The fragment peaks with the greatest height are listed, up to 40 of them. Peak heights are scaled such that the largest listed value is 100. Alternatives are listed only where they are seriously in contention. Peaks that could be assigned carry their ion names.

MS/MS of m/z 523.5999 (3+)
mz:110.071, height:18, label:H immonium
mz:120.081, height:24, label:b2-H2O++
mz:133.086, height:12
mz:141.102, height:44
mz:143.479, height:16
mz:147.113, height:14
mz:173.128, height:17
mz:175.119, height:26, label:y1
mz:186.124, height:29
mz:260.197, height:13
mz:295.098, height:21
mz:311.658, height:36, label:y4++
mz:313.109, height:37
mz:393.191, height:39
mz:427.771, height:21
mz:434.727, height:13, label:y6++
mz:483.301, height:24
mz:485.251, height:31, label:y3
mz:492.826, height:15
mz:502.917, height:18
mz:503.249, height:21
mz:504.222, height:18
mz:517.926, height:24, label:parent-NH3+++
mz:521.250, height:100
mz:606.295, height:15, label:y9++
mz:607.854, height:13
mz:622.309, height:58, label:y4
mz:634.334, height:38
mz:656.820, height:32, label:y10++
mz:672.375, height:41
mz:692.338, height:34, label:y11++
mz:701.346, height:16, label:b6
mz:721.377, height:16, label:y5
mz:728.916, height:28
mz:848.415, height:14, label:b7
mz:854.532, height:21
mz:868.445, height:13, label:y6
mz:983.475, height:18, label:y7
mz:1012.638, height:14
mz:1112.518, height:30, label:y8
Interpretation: K(+57.02)ATVEDFVHYFR, 0.70 / (+57.02)-KATVEDFVHYFR, 0.20
Too few site-determining ions to place the modification firmly.
Source protein: Condensin complex subunit dpy-26 (dpy-26, G5EGE9) | Protein positions: 784-795 | Protein's organism: Caenorhabditis elegans | Precursor neutral mass: 1567.778 Da

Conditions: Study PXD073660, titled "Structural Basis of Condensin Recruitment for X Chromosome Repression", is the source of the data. Sample species: Caenorhabditis elegans. Experimental condition: treatment: BS3 cross-linking; dose: 0.5 mM BS3; extract: in-gel trypsin digest of cross-linked bands. Proteins were cut into peptides with trypsin. The spectra were recorded on Orbitrap Ascend.